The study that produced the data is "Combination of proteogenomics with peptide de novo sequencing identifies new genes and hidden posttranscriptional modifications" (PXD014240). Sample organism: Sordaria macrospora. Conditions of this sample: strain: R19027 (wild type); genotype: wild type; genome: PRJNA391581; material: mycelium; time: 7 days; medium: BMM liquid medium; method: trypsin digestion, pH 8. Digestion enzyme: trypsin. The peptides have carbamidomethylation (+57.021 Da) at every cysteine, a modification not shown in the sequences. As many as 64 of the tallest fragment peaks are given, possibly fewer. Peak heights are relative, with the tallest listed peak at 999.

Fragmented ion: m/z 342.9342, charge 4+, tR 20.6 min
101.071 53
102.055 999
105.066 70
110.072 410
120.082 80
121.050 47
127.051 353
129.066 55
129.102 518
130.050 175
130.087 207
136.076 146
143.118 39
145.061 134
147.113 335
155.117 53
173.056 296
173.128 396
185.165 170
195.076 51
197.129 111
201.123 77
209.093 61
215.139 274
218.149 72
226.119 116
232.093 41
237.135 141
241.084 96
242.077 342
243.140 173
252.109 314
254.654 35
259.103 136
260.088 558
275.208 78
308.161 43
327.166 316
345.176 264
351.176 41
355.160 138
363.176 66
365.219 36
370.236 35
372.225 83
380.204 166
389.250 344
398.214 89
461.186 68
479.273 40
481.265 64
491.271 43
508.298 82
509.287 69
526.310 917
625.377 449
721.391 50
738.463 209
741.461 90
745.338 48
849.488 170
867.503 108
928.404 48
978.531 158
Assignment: GDSLEELVHNKK
Confidence in the match: 99%
Calculated monoisotopic mass: 1367.7045 Da
Explained intensity: 68%
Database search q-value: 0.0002
From protein: AMP-dependent synthetase/ligase domain-containing protein (SMACR_01764, A0A8S9A0U6)
Protein positions: 627-638
Species: Sordaria macrospora
Neutral mass: 1367.708 Da
Assignments: Imm-E 102.055, Imm-H 110.072, y1-H2O 129.102, y1-NH3 130.087, a2 145.061, y1 147.113, b2 173.056, SL-CO internal 173.128, SL internal 201.123, a3 232.093, VH internal 237.135, b3-H2O 242.077, HN internal 252.109, b3 260.088, y2 275.208, VHN internal 351.176, b4-H2O 355.160, y3-NH3 372.225, HNK internal 380.204, y3 389.250, VHNK internal 479.273, y4-H2O 508.298, y4-NH3 509.287, y4 526.310, y5 625.377, y6 738.463, y7-H2O 849.488, y7 867.503, y8-H2O 978.531